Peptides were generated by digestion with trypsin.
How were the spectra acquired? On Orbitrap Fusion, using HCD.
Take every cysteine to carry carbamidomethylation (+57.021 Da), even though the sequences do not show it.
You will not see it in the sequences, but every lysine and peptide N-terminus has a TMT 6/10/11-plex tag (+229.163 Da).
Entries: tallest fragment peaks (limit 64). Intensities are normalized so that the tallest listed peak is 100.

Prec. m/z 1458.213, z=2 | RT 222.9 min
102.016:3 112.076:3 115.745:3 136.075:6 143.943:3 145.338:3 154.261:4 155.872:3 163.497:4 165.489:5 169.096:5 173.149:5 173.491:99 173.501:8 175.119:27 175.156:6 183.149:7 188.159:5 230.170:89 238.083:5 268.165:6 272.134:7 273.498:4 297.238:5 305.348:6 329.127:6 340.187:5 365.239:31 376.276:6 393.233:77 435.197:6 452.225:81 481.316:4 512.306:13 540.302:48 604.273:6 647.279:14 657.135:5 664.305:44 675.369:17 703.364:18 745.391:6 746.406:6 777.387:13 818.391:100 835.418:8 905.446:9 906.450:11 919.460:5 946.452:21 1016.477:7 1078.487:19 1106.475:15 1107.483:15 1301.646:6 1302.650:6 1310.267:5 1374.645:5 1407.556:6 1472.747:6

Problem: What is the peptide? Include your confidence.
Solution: YFYDQCPAVAGLGPIEQLPDYNR, firm, 99%

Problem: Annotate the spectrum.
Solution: {"imm(Y)": 136.075, "int(PA)": 169.096, "y1": 175.119, "cleaved tag": 230.170, "int(PAV)": 268.165, "y2-NH3": 272.134, "int(CPA)": 329.127, "int(PIE)": 340.187, "a1": 365.239, "b1": 393.233, "y3-NH3": 435.197, "y3": 452.225, "a2": 512.306, "b2": 540.302, "y5-NH3": 647.279, "y5": 664.305, "a3": 675.369, "b3": 703.364, "y6": 777.387, "b4": 818.391, "y7": 905.446, "y7 isotope": 906.450, "b5": 946.452, "y8-H2O": 1016.477, "a6": 1078.487, "b6": 1106.475, "b6 isotope": 1107.483, "y11": 1301.646, "y11 isotope": 1302.650}

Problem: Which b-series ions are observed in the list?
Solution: b1, b2, b3, b4, b5 and b6.

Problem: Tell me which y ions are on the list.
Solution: y1, y3, y5, y6, y7 and y11.